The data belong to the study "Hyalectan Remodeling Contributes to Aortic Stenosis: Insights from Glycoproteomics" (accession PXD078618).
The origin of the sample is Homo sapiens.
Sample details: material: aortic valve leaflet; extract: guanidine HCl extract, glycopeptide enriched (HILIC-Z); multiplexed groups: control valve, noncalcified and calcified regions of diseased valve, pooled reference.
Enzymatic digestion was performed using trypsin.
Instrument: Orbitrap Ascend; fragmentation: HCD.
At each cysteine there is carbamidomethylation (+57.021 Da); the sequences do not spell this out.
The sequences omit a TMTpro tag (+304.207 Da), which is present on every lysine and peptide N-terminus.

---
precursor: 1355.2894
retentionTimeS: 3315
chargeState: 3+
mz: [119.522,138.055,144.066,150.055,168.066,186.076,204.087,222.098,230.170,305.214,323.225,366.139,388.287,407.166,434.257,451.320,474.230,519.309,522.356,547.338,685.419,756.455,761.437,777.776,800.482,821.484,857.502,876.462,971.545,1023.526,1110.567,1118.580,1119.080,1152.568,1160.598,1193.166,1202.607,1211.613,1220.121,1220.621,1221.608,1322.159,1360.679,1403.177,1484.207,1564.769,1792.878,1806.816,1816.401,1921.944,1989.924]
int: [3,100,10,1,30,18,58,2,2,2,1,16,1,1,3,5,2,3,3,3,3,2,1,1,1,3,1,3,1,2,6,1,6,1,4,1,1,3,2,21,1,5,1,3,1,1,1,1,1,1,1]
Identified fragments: 138.06 ox HexNAc fragment; 144.07 ox HexNAc fragment; 168.07 ox HexNAc-2H2O; 186.08 ox HexNAc-H2O; 204.09 ox HexNAc; 305.21 cleaved tag; 366.14 ox HexHexNAc; 451.32 y1; 519.31 b2; 522.36 y2; 685.42 y3; 756.46 y4; 761.44 b4; 857.50 y5; 876.46 b5; 971.55 y6; 1023.53 b6; 1119.08 Y0²⁺; 1152.57 b7; 1220.62 Y1²⁺; 1322.16 Y2²⁺; 1403.18 Y3²⁺; 1484.21 Y4²⁺
Top candidate: VDLEDFENNTAYAK carrying about 1826 Da of N-glycan of unsettled composition, taking the precursor as the M+1 isotope peak
Estimated confidence: highly likely, 90%
Neutral mass: 4062.846 Da